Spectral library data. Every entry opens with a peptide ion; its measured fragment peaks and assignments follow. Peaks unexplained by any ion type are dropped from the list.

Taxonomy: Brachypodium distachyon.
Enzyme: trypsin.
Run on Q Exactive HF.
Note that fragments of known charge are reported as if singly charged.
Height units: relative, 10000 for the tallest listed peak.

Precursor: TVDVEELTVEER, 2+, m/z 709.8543
(173.128 10000) a2
(1218.585 6187) y10
(316.150 4871) b3
(1004.489 4363) y8
(201.123 3372) b2
(875.447 2391) y7
(633.320 2356) y5
(746.407 1759) y6
(187.108 1575) int(VD-CO)
(1103.559 1436) y9
(304.161 1174) y2
(175.119 1157) y1
(532.272 878) y4
(433.203 689) y3
(215.103 677) int(VD)
(387.225 541) a4
(215.139 505) int(LT)
(259.092 440) int(EE)
(415.217 425) b4
(344.145 345) int(DVE)
(298.141 310) b3-H2O
(358.162 281) int(VEE)
(1201.562 232) y10-NH3
(987.467 230) y8-NH3
(229.120 227) int(VE)
(986.474 214) y8-H2O
(340.151 212) int(VEE-H2O)
(197.128 195) int(LT-H2O)
(1200.573 167) y10-H2O
(526.249 164) b5-H2O
(857.434 156) y7-H2O
(473.191 154) int(DVEE)
(397.209 144) b4-H2O
(231.099 132) int(EE-CO)
(459.210 105) int(TVEE)
Conf.: near certain

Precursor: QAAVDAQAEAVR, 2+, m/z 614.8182
(859.428 10000) y8
(1029.532 5568) y10
(744.400 5532) y7
(175.119 4315) y1
(958.497 3192) y9
(545.304 2728) y5
(673.362 2662) y6
(200.103 2561) b2
(271.140 2299) b3
(182.093 2054) b2-H2O
(172.108 1970) a2
(253.130 1519) b3-H2O
(286.138 1282) int(AVD)
(345.224 1268) y3
(468.210 1143) b5-NH3
(467.226 1128) b5-H2O
(254.112 1100) b3-NH3
(353.183 827) b4-NH3
(352.198 802) b4-H2O
(183.076 772) b2-NH3
(474.268 683) y4
(1100.578 661) y11
(158.092 589) y1-NH3
(842.400 586) y8-NH3
(242.150 565) int(AAV)
(471.233 557) y9-NH3++
(538.259 379) b6-H2O
Conf.: near certain